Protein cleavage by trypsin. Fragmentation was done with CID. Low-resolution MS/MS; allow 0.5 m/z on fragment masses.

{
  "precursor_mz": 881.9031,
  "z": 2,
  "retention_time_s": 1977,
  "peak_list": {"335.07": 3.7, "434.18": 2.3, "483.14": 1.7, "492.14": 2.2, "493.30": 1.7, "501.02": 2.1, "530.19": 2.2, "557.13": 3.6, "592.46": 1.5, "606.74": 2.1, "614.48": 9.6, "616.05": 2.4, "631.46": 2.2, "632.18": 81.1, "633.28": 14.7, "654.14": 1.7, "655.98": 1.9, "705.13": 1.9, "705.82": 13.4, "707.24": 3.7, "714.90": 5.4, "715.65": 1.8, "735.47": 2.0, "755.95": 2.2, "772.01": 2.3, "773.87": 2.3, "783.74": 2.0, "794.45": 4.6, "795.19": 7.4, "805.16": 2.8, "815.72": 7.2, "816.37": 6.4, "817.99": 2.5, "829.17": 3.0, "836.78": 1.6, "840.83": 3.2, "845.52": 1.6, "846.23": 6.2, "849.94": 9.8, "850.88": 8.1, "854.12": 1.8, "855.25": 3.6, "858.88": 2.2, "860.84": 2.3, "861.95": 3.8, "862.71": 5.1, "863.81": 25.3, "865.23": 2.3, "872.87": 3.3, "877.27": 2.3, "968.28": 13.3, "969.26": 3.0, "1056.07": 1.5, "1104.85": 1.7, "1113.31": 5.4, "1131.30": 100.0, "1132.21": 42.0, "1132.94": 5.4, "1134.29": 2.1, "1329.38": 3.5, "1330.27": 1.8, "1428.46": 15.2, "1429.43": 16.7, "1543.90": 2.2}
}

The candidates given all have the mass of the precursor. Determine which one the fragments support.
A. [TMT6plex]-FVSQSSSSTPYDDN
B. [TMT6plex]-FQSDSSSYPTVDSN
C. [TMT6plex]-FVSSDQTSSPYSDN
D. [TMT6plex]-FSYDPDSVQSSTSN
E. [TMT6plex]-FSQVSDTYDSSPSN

Answer: B, [TMT6plex]-FQSDSSSYPTVDSN. Matches (b and y ions) = 1 for A, 13 for B, 3 for C, 1 for D and 2 for E.

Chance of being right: 0.99
Interpreted peaks: y3 at 335.07 | y4 at 434.18 | y6 at 632.18 | y6 13C at 633.28 | b4 at 707.24 | b5 at 794.45 | y7 at 795.19 | y8-NH3 at 865.23 | prec-H2O²⁺ at 872.87 | b7 at 968.28 | b8-H2O at 1113.31 | b8 at 1131.30 | b8 13C at 1132.21 | b10 at 1329.38 | b10 13C at 1330.27 | b11 at 1428.46 | b11 13C at 1429.43